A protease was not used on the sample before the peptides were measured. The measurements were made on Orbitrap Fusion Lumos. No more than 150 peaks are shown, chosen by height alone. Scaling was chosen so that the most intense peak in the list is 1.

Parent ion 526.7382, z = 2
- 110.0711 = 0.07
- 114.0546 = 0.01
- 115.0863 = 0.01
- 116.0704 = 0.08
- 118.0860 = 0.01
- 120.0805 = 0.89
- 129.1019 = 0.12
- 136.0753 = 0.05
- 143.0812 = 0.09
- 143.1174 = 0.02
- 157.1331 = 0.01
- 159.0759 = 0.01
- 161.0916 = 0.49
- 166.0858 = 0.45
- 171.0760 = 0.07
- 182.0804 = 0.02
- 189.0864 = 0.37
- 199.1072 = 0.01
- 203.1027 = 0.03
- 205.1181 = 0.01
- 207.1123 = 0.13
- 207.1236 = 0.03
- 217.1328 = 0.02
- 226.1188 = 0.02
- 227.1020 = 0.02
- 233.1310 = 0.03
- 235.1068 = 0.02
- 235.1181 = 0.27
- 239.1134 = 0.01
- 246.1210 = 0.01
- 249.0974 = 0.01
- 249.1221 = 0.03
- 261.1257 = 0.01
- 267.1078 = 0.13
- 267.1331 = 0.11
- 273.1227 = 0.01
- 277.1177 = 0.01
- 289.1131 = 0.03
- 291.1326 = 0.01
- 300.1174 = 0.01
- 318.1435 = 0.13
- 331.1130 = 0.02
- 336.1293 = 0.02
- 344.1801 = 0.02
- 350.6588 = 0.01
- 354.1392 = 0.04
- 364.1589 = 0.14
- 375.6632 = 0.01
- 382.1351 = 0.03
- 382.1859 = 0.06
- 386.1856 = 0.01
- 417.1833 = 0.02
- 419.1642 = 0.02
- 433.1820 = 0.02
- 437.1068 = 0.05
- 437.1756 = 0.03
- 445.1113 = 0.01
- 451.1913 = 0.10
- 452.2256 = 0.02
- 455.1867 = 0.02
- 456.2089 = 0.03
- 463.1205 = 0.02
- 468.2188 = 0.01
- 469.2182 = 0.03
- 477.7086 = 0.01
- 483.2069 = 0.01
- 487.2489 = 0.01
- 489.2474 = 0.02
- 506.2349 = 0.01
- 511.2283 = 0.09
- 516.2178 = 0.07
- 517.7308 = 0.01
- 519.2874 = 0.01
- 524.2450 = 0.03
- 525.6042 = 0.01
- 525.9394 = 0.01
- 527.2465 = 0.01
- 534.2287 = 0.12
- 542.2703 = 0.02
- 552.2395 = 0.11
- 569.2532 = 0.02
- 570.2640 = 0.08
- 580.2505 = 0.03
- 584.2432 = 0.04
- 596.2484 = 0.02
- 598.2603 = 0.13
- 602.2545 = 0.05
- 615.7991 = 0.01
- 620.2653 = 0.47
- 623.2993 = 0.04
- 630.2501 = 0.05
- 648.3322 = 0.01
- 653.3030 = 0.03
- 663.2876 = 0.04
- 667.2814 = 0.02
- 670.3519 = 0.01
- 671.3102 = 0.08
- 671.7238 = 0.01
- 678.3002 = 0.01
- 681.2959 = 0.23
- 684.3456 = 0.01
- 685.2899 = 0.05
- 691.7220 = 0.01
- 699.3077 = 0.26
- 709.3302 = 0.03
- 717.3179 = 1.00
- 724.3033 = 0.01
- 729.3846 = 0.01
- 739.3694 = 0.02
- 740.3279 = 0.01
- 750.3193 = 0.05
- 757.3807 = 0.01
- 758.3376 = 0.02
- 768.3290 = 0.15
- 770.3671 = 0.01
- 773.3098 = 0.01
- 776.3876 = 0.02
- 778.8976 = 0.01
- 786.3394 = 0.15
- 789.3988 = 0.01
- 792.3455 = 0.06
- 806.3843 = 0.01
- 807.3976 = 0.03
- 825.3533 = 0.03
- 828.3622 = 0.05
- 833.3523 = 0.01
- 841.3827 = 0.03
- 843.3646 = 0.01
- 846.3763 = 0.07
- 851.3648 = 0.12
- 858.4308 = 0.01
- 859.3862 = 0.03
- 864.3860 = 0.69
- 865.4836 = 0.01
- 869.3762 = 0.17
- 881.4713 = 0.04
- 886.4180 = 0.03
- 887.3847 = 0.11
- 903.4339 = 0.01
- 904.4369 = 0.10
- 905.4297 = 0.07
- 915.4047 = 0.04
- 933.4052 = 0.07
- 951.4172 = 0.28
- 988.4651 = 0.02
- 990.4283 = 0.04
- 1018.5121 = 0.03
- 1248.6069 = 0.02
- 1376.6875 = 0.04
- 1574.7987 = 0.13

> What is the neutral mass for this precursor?
1051.462 Da. Working: subtract the proton mass 1.00728 from the m/z, then multiply by 2.

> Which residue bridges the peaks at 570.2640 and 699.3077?
The interval measures 129.0437 and matches glutamate (E), residue mass 129.0426.

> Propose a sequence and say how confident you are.
TSFPHESTF
Probability: 99%
Other possibilities: none

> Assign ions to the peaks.
m/z 717.3179: y6
m/z 120.0805: F immonium
m/z 864.3860: y7
m/z 161.0916: a2
m/z 620.2653: y5
m/z 166.0858: y1
m/z 189.0864: b2
m/z 951.4172: y8
m/z 235.1181: int. PH
m/z 699.3077: b6
m/z 681.2959: b6-18
m/z 869.3762: b8-18
m/z 786.3394: b7
m/z 768.3290: b7-18
m/z 364.1589: int. PHE
m/z 318.1435: b3-18
m/z 207.1123: int. SF-28
m/z 267.1078: int. HE
m/z 267.1331: y2
m/z 552.2395: int. PHEST
m/z 887.3847: b8
m/z 451.1913: int. PHES
m/z 511.2283: int. FPHE
m/z 570.2640: b5
m/z 671.3102: a6
m/z 171.0760: b2-18
m/z 846.3763: y7-18
m/z 933.4052: y8-18
m/z 110.0711: H immonium
m/z 382.1859: int. FPH
m/z 602.2545: y5-18
m/z 354.1392: int. HES
m/z 207.1236: int. PH-28
m/z 859.3862: a8
m/z 249.1221: y2-18
m/z 469.2182: int. SFPH
m/z 455.1867: int. HEST
m/z 235.1068: int. SF
m/z 542.2703: a5
m/z 336.1293: int. HES-18
m/z 483.2069: y4
m/z 239.1134: int. HE-28
m/z 249.0974: int. HE-18
m/z 517.7308: parent-18^2+

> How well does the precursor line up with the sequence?
The mass error is +0.7 ppm, as the calculated m/z is 526.7378.

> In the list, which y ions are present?
y1, y2, y4, y5, y6, y7 and y8.

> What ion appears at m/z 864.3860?
mz=864.3860; ion=y7; description=the last 7 residues (FPHESTF), charge 1+

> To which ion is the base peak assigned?
The signal at m/z 717.3179 is annotated y6: the last 6 residues (PHESTF), charge 1+.